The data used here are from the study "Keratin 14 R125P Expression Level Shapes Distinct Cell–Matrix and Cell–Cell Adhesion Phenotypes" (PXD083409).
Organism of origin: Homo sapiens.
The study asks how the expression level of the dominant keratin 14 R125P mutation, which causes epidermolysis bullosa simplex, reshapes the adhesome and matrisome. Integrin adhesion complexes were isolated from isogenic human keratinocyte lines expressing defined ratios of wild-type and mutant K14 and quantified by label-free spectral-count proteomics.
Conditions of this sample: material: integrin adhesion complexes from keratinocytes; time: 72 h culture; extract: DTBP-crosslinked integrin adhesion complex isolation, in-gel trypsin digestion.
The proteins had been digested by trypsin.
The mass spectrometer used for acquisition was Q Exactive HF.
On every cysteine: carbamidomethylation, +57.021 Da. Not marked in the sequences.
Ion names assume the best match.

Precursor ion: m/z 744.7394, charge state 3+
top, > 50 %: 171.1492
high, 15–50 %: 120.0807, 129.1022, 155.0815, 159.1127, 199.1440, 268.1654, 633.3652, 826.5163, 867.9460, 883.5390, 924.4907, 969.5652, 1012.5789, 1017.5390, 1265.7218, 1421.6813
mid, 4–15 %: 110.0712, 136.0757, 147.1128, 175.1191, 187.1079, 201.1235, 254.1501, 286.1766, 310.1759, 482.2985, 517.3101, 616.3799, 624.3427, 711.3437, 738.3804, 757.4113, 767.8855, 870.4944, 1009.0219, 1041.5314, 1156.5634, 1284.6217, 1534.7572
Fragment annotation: 110.0712 is imm H, 129.1022 is y1-H2O, 136.0757 is imm Y, 147.1128 is y1, 159.1127 is int. VS-CO, 171.1492 is a2, 187.1079 is int. VS, 199.1440 is b2, 201.1235 is int. TV, 268.1654 is b3-H2O, 286.1766 is b3, 310.1759 is y2, 711.3437 is y11++, 738.3804 is y6, 767.8855 is y12++, 867.9460 is y14++, 924.4907 is y15++, 1009.0219 is y17-NH3++, 1017.5390 is y17++, 1041.5314 is y8, 1156.5634 is y9, 1284.6217 is y10, 1421.6813 is y11, 1534.7572 is y12
Possible peptides:
1. VVSVLTVLHQDW[Trp->Kynurenin]LNGKEYK (very likely)
Modifications: oxidation to kynurenine on W12; Calculated mass: 2231.1950 Da; Precursor error: +0.6 ppm; Explained intensity: 65%; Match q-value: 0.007; Neutral mass: 2231.196 Da